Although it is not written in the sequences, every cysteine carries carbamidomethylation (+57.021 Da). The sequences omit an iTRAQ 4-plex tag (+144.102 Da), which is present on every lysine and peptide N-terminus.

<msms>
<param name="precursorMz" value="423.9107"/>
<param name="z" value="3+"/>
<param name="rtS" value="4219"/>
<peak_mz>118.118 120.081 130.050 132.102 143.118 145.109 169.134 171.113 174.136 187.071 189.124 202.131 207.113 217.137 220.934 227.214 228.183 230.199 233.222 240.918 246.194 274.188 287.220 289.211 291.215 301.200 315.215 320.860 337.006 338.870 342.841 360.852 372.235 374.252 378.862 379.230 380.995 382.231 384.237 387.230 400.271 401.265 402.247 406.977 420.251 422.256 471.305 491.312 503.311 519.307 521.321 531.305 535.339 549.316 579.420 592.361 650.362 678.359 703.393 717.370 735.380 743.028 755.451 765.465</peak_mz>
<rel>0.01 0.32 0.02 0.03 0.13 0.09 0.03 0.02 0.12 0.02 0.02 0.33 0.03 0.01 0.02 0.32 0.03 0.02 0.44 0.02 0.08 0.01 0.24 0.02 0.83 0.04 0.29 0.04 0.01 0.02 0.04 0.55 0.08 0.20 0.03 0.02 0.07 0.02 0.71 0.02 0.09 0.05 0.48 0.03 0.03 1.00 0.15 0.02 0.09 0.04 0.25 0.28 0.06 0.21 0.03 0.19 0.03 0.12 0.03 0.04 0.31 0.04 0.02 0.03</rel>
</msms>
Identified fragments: {"291.215": "y1 +K", "422.256": "y2 +M", "535.339": "y3 +L", "592.361": "y4 +G", "202.131": "b1 +G", "315.215": "b2 +L", "402.247": "b3 +S", "549.316": "b4 +F", "678.359": "b5 +E", "735.380": "b6 +G", "274.188": "y1-NH3", "703.393": "y5-H2O", "384.237": "b3-H2O", "531.305": "b4-H2O", "717.370": "b6-H2O", "174.136": "a1", "287.220": "a2", "374.252": "a3", "521.321": "a4", "650.362": "a5", "143.118": "int. GL-CO", "171.113": "int. GL", "187.071": "int. EG", "120.081": "immonium F", "145.109": "cleaved tag"}
Assignment: GLSFEGLMK [firm, 99%]
Elemental formula: C52[13C]6H96N12[15N]2O15S
Calculated monoisotopic mass: 1268.7042 Da
Explained intensity: 70%
Source protein: Peptidyl-prolyl cis-trans isomerase (E8M63_09010, A0A1D3EJ92)
Residues: 151-159

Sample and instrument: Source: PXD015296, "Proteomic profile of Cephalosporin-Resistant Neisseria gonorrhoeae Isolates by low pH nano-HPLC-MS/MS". Organism of origin: Neisseria gonorrhoeae. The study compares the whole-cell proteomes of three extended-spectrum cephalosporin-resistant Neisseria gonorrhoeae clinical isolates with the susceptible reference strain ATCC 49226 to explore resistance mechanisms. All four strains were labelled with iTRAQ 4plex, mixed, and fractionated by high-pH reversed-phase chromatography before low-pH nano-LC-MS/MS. The sample: material: cells; medium: GC agar; time: 20 h growth; extract: whole-cell lysate, tryptic peptides; itraq channels: reference strain ATCC 49226 (114) and three cephalosporin-resistant clinical isolates (115, 116, 117). The proteins underwent trypsin digestion. Measurements were performed with Q Exactive as the instrument.